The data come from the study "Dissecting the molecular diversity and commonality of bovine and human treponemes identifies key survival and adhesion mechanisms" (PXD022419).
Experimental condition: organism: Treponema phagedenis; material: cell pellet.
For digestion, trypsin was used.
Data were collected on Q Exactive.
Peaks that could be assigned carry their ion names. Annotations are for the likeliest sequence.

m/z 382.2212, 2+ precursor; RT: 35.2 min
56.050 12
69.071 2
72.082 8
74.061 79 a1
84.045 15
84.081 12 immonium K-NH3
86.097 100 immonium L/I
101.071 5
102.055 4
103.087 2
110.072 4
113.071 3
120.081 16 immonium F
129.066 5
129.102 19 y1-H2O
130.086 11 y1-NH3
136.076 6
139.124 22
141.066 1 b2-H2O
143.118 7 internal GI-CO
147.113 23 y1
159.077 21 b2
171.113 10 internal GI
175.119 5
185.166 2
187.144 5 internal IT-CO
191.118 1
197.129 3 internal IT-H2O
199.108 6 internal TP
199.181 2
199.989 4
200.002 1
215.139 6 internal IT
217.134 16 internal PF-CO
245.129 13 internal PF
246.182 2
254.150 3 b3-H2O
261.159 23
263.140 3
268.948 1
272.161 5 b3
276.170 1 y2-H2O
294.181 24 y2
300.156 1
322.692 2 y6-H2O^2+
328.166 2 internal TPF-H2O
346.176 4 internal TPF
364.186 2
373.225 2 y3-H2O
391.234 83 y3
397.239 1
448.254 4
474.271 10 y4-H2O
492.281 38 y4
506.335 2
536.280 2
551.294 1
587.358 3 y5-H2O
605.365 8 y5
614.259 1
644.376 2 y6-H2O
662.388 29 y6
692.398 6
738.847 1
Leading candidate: TGITPFK
Probability: 0.99
Calculated mass: 762.4276 Da
Precursor mass error: +0.3 ppm
Backbone bonds with an ion: 6 of 6
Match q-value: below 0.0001
Precursor neutral mass: 762.428 Da